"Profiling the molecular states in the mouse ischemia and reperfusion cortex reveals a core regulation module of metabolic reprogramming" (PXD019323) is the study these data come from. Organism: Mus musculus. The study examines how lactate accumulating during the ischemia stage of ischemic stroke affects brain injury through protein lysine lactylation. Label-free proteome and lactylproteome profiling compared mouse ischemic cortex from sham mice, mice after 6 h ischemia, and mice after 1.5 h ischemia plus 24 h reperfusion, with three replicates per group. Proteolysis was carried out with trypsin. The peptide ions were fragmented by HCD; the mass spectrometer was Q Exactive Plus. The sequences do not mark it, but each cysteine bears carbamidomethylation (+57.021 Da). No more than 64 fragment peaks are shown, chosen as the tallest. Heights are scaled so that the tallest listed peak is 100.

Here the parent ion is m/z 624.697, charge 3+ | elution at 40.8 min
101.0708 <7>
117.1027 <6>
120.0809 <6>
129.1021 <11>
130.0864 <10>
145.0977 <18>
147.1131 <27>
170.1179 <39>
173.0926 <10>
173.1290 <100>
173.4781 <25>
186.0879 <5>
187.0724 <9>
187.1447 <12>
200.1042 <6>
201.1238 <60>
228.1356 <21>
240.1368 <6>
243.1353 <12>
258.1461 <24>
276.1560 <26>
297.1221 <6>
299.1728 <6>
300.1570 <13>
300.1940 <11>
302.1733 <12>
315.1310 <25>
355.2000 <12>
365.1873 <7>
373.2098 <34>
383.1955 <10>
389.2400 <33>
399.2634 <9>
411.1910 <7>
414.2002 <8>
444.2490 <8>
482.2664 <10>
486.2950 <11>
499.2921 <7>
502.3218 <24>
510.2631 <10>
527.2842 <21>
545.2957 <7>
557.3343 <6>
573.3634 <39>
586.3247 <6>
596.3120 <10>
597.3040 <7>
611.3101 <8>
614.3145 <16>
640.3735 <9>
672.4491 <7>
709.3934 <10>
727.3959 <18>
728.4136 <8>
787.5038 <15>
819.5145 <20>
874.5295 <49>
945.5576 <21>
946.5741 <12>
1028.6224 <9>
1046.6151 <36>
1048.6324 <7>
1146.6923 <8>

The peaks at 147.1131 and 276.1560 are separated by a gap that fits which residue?
It works out to 129.0429, which fits glutamate (E) (residue mass 129.0426).

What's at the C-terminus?
The residue is lysine (K).

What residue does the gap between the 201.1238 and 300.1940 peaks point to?
That is a gap of 99.0702, so it matches valine (V) (residue mass 99.0684).

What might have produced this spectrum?
SLVQGELVTASK[hydroxyisobutyryl]AIIEK
How sure: 90%

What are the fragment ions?
101.07 → imm(Q)
129.10 → y1-H2O
130.09 → y1-NH3
145.10 → internal TA-CO
147.11 → y1
173.09 → internal TA
173.13 → a2
186.09 → internal QG
187.07 → internal GE
201.12 → b2
228.14 → internal VQ
243.14 → internal EL
258.15 → y2-H2O
276.16 → y2
297.12 → internal QGE-H2O
300.16 → internal GEL
300.19 → b3
302.17 → internal SK[hydroxyisobutyryl]
315.13 → internal QGE
355.20 → internal ASK[hydroxyisobutyryl]-H2O
373.21 → internal ASK[hydroxyisobutyryl]
389.24 → y3
399.26 → internal K[hydroxyisobutyryl]AI
414.20 → internal VQGE
444.25 → internal ASK[hydroxyisobutyryl]A
486.30 → internal SK[hydroxyisobutyryl]AI
502.32 → y4
573.36 → y5
586.32 → a6
596.31 → b6-H2O
614.31 → b6
709.39 → b7-H2O
727.40 → b7
787.50 → y6
874.53 → y7
945.56 → y8
1046.62 → y9